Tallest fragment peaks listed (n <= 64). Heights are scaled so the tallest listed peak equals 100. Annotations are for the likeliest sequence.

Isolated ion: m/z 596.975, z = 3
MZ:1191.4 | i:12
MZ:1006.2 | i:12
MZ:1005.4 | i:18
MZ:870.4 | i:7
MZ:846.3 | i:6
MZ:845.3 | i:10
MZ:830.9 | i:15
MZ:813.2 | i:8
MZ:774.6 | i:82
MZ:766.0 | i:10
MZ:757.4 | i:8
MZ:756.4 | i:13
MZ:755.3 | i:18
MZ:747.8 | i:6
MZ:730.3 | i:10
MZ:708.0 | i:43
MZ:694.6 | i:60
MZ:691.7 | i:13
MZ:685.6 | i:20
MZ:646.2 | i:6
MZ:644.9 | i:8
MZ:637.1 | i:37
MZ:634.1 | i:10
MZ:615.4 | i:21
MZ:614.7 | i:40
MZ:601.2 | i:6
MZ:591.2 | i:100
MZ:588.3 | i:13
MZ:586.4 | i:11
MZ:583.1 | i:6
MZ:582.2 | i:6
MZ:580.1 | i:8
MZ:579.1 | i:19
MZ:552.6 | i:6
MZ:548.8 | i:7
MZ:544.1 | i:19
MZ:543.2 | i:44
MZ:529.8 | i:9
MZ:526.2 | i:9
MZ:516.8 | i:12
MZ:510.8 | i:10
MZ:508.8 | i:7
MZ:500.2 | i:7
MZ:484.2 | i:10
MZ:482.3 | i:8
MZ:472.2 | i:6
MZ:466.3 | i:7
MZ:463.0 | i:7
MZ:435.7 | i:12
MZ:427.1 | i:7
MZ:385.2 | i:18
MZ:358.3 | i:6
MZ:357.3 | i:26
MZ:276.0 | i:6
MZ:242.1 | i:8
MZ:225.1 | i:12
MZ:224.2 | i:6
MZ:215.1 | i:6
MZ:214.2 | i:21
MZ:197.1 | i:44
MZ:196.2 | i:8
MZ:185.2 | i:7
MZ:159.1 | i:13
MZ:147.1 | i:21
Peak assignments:
147.1 → y1 +K
357.3 → y3 +PI
543.2 → y4 +W
755.3 → y6 +PD
529.8 → y8++ +RF
586.4 → y9++ +L
637.1 → y10++ +T
694.6 → y11++ +D
774.6 → y12++ +C(cam)
516.8 → y12+++
830.9 → y13++ +L
526.2 → y4-NH3
224.2 → b2-H2O
225.1 → b2-NH3
500.2 → b4-NH3
601.2 → b5-NH3
870.4 → b7-NH3
508.8 → b8-H2O++
614.7 → b10-H2O++
708.0 → b11-H2O++
214.2 → a2
242.1 → b2 or y2-H2O
591.2 → precursor-H2O+++
159.1 → imm W
358.3 → y3 13C
544.1 → y4 13C
Peptide: QLC(cam)DTLRFPDWPIK - 99%
Modifications: carbamidomethylation on C3 | Molecular formula: C82H125N21O22S | Cleavages seen: 10 of 13 | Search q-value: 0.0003 | Source protein: DnaJ homolog subfamily C member 13 (DNAJC13, O75165) | Residues: 1260-1273 | Taxon: Homo sapiens | Measured neutral mass: 1787.903 Da | Residues the ladder does not order: R7-F8, P9-D10, P12-I13

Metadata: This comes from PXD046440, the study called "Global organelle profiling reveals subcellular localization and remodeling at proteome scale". The study covers Homo sapiens and Human coronavirus OC43. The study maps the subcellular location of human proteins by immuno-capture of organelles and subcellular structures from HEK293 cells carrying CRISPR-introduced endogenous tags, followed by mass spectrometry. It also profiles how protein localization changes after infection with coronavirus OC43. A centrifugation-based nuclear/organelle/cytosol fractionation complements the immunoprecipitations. Conditions of this sample: strain: HEK293; material: cells. enzyme=trypsin. Data were collected with HCD fragmentation on Orbitrap Fusion Lumos. MS2 resolution: low (0.5 m/z tolerance).